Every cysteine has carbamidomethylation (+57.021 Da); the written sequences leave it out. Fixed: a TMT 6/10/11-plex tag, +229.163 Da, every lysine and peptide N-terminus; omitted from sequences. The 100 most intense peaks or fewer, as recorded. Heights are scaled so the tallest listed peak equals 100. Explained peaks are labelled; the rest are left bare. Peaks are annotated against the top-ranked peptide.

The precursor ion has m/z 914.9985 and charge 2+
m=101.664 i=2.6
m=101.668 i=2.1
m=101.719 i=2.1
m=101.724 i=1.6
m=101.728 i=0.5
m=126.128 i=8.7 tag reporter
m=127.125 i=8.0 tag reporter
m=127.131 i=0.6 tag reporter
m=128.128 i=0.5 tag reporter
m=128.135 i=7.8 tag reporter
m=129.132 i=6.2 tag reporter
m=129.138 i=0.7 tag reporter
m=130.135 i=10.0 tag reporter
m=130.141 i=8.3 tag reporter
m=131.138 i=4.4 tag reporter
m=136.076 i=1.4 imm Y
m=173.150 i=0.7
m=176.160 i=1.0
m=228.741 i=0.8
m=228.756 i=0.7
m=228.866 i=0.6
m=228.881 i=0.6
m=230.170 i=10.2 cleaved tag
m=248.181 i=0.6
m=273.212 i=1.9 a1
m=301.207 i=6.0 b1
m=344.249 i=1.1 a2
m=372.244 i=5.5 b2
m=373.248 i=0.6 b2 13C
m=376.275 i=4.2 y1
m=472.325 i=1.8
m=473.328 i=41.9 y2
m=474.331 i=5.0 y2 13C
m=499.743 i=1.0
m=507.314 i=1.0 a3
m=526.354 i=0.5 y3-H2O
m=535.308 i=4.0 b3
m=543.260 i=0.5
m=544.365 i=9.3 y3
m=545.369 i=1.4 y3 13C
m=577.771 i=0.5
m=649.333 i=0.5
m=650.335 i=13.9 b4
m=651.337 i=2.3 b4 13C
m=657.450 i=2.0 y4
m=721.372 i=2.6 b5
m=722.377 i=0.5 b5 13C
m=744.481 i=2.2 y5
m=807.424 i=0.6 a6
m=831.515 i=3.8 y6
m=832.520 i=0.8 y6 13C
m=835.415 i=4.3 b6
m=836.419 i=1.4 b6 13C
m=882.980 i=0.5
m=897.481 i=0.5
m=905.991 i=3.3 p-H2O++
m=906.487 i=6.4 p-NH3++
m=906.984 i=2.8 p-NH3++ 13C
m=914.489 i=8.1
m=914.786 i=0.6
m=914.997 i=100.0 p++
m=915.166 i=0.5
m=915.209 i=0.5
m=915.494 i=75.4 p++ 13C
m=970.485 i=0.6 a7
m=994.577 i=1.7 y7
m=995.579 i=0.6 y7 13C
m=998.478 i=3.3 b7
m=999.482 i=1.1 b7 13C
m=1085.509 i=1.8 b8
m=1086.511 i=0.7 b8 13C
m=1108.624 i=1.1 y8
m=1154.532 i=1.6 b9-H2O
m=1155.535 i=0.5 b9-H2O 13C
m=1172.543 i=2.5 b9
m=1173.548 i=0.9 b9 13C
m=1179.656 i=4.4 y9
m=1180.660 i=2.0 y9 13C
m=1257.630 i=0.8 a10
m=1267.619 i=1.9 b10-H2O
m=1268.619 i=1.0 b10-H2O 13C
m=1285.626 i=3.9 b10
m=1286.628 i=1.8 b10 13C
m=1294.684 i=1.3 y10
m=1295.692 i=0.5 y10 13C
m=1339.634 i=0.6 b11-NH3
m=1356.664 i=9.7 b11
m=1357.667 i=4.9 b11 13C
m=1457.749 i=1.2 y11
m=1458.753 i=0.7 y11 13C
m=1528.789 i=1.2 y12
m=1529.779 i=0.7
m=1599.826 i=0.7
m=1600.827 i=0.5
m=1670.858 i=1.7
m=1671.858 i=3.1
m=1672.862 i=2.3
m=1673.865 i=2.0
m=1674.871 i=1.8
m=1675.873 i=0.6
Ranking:
- AAYDANYSSLAPK (firm)
Molecular formula: C77[13C]8H131N17[15N]2O25 | Cleavages seen: 12 of 12 | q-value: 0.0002 | Order not shown by the fragments: none

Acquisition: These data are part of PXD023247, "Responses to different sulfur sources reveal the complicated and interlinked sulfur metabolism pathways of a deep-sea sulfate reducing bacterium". organism=Oceanidesulfovibrio marinus. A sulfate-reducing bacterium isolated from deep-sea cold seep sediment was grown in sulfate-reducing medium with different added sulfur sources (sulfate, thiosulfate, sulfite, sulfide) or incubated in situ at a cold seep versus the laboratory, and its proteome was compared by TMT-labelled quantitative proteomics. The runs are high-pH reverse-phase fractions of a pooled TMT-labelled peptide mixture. Recorded for this sample: run type: fraction series; strain: CS1; material: cells. Protease: trypsin. The fragmentation method was HCD, and the measurements were made on Q Exactive Plus.